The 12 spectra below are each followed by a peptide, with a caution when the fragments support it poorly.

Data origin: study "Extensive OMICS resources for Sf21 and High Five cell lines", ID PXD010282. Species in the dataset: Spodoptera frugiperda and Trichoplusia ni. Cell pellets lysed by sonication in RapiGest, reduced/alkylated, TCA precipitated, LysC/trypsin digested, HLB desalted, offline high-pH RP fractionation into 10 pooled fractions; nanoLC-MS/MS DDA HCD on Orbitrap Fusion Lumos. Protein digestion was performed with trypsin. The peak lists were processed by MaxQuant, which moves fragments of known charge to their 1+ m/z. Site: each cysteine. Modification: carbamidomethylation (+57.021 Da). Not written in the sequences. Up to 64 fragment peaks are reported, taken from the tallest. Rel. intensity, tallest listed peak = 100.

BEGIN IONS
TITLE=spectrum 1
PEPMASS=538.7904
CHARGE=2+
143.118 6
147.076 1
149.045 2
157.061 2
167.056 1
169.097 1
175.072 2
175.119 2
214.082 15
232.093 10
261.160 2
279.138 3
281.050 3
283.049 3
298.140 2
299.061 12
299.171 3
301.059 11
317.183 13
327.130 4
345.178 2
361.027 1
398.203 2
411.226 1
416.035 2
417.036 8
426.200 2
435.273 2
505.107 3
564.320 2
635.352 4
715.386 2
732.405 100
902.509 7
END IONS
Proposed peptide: SSGIPAELFR (very high)
Precursor error: +0.0 ppm
Backbone bonds with an ion: 7 of 9
Assignments: 147.076 [a2], 157.061 [b2-H2O], 169.097 [PA internal], 175.072 [b2], 175.119 [y1], 214.082 [b3-H2O], 232.093 [b3], 261.160 [LF internal], 298.140 [PAE internal], 317.183 [a4], 345.178 [b4], 411.226 [IPAE internal], 435.273 [y3], 564.320 [y4], 635.352 [y5], 715.386 [y6-NH3], 732.405 [y6], 902.509 [y8]

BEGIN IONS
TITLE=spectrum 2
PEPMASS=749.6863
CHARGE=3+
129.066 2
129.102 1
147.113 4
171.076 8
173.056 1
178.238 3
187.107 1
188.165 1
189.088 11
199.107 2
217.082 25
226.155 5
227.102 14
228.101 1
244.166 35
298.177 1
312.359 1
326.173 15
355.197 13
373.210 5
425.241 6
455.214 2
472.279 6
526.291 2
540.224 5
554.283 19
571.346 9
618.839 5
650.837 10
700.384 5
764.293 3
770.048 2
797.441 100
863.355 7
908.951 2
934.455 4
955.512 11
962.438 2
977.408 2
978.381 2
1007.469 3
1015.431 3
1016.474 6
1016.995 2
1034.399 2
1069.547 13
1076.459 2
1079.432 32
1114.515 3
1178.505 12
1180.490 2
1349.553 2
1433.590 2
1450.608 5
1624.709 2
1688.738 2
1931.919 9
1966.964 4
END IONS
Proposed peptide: TDVDM[+15.9949]DRTEVNGTPEVVEPK (very high)
Precursor error: -0.1 ppm
Backbone bonds with an ion: 14 of 19
Source protein: Uncharacterized protein LOC113505176 (LOC113505176, A0A7E5WTE2)
Residues: 69-88
Assignments: 129.102 [y1-H2O], 147.113 [y1], 187.107 [y3++], 189.088 [a2], 199.107 [TP internal], 217.082 [b2], 226.155 [y2-H2O], 227.102 [PE internal], 244.166 [y2], 326.173 [PEV internal], 355.197 [y3-H2O], 373.210 [y3], 425.241 [PEVV internal], 472.279 [y4], 540.224 [b9++], 554.283 [PEVVE internal], 571.346 [y5], 700.384 [y6], 797.441 [y7], 908.951 [y16++], 955.512 [y9], 1007.469 [y18-NH3++], 1015.431 [b9-CH4SO], 1069.547 [y10], 1079.432 [b9], 1178.505 [b10], 1349.553 [b12], 1433.590 [b13-NH3], 1450.608 [b13], 1931.919 [y17], 1966.964 [y18-CH4SO]

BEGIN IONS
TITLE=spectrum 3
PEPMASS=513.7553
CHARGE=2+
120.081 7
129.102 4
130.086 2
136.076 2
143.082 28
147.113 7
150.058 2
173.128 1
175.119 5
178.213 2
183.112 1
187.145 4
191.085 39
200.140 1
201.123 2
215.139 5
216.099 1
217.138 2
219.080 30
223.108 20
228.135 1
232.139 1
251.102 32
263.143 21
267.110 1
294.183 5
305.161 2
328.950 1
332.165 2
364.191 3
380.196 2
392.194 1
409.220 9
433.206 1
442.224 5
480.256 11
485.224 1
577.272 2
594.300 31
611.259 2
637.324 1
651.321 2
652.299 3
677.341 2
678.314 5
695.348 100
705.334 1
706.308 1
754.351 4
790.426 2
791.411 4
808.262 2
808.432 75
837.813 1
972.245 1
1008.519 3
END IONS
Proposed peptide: SMITNASFR (very high)
Precursor error: -0.4 ppm
Backbone bonds with an ion: 6 of 8
Assignments: 120.081 [immonium F], 175.119 [y1], 187.145 [IT-CO internal], 191.085 [a2], 215.139 [IT internal], 216.099 [TN internal], 219.080 [b2], 305.161 [y2-NH3], 332.165 [b3], 392.194 [y3-NH3], 409.220 [y3], 480.256 [y4], 577.272 [y5-NH3], 594.300 [y5], 677.341 [y6-H2O], 695.348 [y6], 790.426 [y7-H2O], 791.411 [y7-NH3], 808.432 [y7]

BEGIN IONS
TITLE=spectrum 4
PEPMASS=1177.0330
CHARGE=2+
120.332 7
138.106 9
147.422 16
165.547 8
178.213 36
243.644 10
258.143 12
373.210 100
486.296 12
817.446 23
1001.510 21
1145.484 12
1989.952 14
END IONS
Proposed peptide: TLNDSSGGNDNSPYNPSFIPEK (low)
Assignments: 258.143 [y2-H2O], 373.210 [y3], 486.296 [y4], 817.446 [y7]

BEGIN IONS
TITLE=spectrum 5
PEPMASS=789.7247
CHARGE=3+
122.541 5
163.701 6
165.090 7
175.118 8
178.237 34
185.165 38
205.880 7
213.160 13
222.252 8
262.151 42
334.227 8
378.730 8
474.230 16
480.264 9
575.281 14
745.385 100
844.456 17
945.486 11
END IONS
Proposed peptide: VLEQVPAHTAECSTVGLTPDSR (high)
Precursor error: -0.6 ppm
Backbone bonds with an ion: 8 of 21
Source protein: WD repeat-containing protein 3 (LOC113492037, A0A7E5VA11)
Residues: 478-499
Assignments: 175.118 [y1], 185.165 [a2], 213.160 [b2], 262.151 [y2], 474.230 [y4], 575.281 [y5], 745.385 [y7], 844.456 [y8], 945.486 [y9]

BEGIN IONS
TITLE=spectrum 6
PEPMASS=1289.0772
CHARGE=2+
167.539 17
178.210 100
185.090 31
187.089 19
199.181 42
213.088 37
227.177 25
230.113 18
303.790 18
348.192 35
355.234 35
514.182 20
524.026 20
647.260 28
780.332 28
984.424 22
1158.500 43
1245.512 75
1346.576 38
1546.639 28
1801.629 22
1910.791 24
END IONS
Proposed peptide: IIQTPDFSEAETSSSGFSDETSNK (high)
Precursor error: -0.1 ppm
Backbone bonds with an ion: 9 of 23
Assignments: 185.090 [PD-CO internal], 199.181 [a2], 213.088 [PD internal], 227.177 [b2], 230.113 [QT internal], 348.192 [y3], 355.234 [b3], 780.332 [y7], 984.424 [y9], 1158.500 [y11], 1245.512 [y12], 1346.576 [y13], 1546.639 [y15]

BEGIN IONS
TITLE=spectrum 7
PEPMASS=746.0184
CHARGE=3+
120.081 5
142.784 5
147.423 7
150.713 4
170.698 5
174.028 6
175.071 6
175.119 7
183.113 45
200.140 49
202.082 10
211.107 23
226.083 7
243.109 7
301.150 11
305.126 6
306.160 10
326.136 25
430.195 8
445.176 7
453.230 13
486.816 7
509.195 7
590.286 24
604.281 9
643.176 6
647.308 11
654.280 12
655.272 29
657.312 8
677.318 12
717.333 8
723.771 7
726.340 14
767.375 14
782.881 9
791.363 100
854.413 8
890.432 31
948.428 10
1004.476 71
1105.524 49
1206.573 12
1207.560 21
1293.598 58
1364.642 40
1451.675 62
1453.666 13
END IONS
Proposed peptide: QVDSNQLSASTTNVNSHFMR (very high)
Precursor error: -0.2 ppm
Backbone bonds with an ion: 15 of 19
Source protein: Glutamine-dependent NAD(+) synthetase (LOC113508446, A0A7E5X3T0)
Residues: 705-724
Assignments: 120.081 [immonium F], 175.119 [y1], 200.140 [a2], 202.082 [SN internal], 211.107 [b2-NH3], 243.109 [NQ internal], 301.150 [VNS internal], 306.160 [y2], 326.136 [b3-NH3], 430.195 [b4], 453.230 [y3], 590.286 [y4], 647.308 [y11++], 654.280 [b6-H2O], 655.272 [b6-NH3], 677.318 [y5], 717.333 [y13-H2O++], 726.340 [y13++], 767.375 [b7-H2O], 782.881 [y14++], 791.363 [y6], 890.432 [y7], 1004.476 [y8], 1105.524 [y9], 1206.573 [y10], 1293.598 [y11], 1364.642 [y12], 1451.675 [y13]

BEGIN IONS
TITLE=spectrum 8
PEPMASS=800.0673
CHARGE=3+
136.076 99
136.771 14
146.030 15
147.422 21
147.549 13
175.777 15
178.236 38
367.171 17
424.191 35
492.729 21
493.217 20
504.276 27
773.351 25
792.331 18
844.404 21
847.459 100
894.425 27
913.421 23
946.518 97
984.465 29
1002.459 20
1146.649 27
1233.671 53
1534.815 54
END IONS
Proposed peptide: TQHAYTAASAYSSIVTEIGDGKK (high)
Precursor error: -0.5 ppm
Backbone bonds with an ion: 9 of 22
Source protein: LOW QUALITY PROTEIN: laminin subunit alpha (LOC113499980, A0A7E5W722)
Residues: 2341-2363
Assignments: 136.076 [immonium Y], 367.171 [b3], 492.729 [b10-H2O++], 493.217 [b10-NH3++], 504.276 [y5], 773.351 [b7], 844.404 [b8], 847.459 [y8], 913.421 [b9-H2O], 946.518 [y9], 984.465 [b10-H2O], 1002.459 [b10], 1146.649 [y11], 1233.671 [y12]

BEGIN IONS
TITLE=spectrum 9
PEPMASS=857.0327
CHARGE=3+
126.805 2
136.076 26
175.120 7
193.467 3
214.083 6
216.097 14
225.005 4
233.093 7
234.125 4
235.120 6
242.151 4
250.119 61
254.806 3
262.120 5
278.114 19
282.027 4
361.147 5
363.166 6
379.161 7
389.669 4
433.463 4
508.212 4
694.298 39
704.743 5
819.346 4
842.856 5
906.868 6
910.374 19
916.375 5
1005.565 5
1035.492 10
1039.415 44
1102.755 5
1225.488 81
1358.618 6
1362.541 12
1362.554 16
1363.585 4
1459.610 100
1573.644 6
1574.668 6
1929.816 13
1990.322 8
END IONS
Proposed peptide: NYTNFVEQNPHWETDWMSDR (very high)
Precursor error: -0.1 ppm
Backbone bonds with an ion: 11 of 19
Assignments: 136.076 [immonium Y], 175.120 [y1], 216.097 [TN internal], 234.125 [NF-CO internal], 235.120 [PH internal], 250.119 [a2], 262.120 [NF internal], 278.114 [b2], 361.147 [b3-H2O], 363.166 [TNF internal], 379.161 [b3], 694.298 [y5], 906.868 [y14-H2O++], 910.374 [y7], 1039.415 [y8], 1225.488 [y9], 1362.554 [y10], 1459.610 [y11], 1573.644 [y12], 1929.816 [y15]

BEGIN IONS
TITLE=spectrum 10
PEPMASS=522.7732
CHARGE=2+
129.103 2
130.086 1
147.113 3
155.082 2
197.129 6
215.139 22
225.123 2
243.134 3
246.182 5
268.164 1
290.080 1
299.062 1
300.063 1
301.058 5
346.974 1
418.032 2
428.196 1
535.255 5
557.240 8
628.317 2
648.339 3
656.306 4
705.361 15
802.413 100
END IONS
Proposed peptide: ELPGLCEVK (very high)
Precursor error: -0.3 ppm
Backbone bonds with an ion: 6 of 8
Source protein: Luciferin 4-monooxygenase-like (LOC113493425, A0A7E5VFZ4)
Residues: 353-361
Assignments: 129.103 [y1-H2O], 130.086 [y1-NH3], 147.113 [y1], 155.082 [PG internal], 215.139 [a2], 225.123 [b2-H2O], 243.134 [b2], 246.182 [y2], 268.164 [LPG internal], 290.080 [CE internal], 428.196 [PGLC internal], 535.255 [y4], 557.240 [PGLCE internal], 648.339 [y5], 656.306 [PGLCEV internal], 705.361 [y6], 802.413 [y7]

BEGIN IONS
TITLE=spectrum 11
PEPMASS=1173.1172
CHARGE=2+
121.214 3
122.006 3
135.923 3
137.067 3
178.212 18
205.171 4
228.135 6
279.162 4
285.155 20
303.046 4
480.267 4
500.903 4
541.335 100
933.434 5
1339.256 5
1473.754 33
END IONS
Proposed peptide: VQGIFIDVPTYDILDDPPTVK (low)
Assignments: 228.135 [b2], 285.155 [b3], 541.335 [y5], 1473.754 [y13]

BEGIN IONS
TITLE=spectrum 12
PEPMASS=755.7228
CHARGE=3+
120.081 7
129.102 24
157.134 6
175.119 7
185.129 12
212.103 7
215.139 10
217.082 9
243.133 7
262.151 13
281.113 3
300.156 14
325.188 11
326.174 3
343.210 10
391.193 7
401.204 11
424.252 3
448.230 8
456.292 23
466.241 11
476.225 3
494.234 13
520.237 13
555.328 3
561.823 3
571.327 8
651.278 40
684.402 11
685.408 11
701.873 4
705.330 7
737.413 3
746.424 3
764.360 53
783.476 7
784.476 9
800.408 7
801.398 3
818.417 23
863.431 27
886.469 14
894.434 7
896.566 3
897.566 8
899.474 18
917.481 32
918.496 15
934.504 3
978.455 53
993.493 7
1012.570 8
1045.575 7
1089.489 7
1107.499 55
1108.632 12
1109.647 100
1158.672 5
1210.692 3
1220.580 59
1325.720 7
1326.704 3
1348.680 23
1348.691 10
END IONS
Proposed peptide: ELNHPNIVKLEDVLMEESR (very high)
Precursor error: -0.2 ppm
Backbone bonds with an ion: 15 of 18
Assignments: 175.119 [y1], 212.103 [PN internal], 215.139 [a2], 217.082 [ES internal], 243.133 [b2], 262.151 [y2], 325.188 [PNI internal], 391.193 [y3], 401.204 [b7-NH3++], 424.252 [PNIV internal], 466.241 [a4], 476.225 [b4-H2O], 494.234 [b4], 520.237 [y4], 571.327 [b10-NH3++], 651.278 [y5], 701.873 [b12++], 705.330 [b6], 764.360 [y6], 800.408 [b7-H2O], 801.398 [b7-NH3], 818.417 [b7], 863.431 [y7], 886.469 [y15++], 899.474 [b8-H2O], 917.481 [b8], 978.455 [y8], 993.493 [b17-H2O++], 1045.575 [b9], 1089.489 [y9-H2O], 1107.499 [y9], 1158.672 [b10], 1220.580 [y10], 1348.680 [y11]